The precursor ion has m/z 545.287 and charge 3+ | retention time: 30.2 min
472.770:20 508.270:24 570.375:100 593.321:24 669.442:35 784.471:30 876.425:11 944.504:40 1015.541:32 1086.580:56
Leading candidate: ADVYVAAC(cam)DVPGIKR
Reliability: 0.99
Modified residues: carbamidomethylation on C8
Neutral mass: 1632.839 Da
Order not fixed by the main ion series: A1-Y4, P11-R15
Marked peaks:
- 570.375: y5
- 669.442: y6
- 784.471: y7
- 944.504: y8
- 1015.541: y9
- 508.270: y9++
- 1086.580: y10
- 593.321: y11++

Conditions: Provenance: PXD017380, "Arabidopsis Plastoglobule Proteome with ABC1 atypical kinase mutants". The specimen is from Arabidopsis thaliana. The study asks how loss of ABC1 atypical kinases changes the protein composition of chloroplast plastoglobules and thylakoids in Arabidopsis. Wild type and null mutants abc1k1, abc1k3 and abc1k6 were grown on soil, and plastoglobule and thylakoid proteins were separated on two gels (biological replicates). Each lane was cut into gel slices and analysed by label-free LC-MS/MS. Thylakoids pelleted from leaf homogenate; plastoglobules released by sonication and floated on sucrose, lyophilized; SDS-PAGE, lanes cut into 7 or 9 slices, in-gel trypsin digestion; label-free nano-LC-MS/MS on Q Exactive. Conditions of this sample: strain: Col-0; time: 2.5 weeks growth; medium: soil, 16 hour photoperiod. Digested with trypsin. Instrument = Q Exactive.